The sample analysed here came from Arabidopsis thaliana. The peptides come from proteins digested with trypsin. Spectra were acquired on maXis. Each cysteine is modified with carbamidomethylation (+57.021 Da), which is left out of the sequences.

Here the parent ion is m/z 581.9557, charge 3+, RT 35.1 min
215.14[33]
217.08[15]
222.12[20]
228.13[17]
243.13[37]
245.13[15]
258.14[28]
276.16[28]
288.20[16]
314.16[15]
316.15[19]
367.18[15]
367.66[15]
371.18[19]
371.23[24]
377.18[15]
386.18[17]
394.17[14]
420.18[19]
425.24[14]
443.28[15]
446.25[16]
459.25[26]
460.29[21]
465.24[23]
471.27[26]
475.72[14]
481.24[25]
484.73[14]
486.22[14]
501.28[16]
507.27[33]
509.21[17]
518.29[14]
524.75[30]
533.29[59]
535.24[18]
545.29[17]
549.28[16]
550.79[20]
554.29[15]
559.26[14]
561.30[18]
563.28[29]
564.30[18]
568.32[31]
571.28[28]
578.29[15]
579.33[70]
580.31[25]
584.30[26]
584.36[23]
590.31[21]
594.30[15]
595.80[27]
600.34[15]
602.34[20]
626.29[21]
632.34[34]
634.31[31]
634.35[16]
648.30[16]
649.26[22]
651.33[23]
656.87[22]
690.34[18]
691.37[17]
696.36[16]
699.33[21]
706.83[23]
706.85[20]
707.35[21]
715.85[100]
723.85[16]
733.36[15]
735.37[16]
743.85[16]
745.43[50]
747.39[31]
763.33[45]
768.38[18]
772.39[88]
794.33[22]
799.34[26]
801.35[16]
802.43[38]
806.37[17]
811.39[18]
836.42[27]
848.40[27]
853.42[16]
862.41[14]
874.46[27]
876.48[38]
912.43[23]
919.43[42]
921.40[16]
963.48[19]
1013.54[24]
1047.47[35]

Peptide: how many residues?
Its length is 16 residues.

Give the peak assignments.
446.25 [y4] | 533.29 [y5 +S] | 745.43 [y7 +LV] | 876.48 [y8 +M] | 1013.54 [y9 +H] | 507.27 [y9^2+] | 550.79 [y10^2+ +S] | 594.30 [y11^2+ +S] | 651.33 [y12^2+ +N] | 715.85 [y13^2+ +E] | 772.39 [y14^2+ +I] | 258.14 [y2-18] | 371.23 [y3-18] | 706.85 [y13-18^2+] | 486.22 [int EIEN] | 707.35 [y13-18^2+ isotope]

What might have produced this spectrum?
AEIENSSHMLVSGIEK - 99%

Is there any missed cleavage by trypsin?
Count: 0.

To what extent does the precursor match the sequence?
Calculation gives m/z 581.9576, hence an error of -3.2 ppm.

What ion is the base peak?
m/z 715.85: y13^2+, the last 13 residues (ENSSHMLVSGIEK), charge 2+.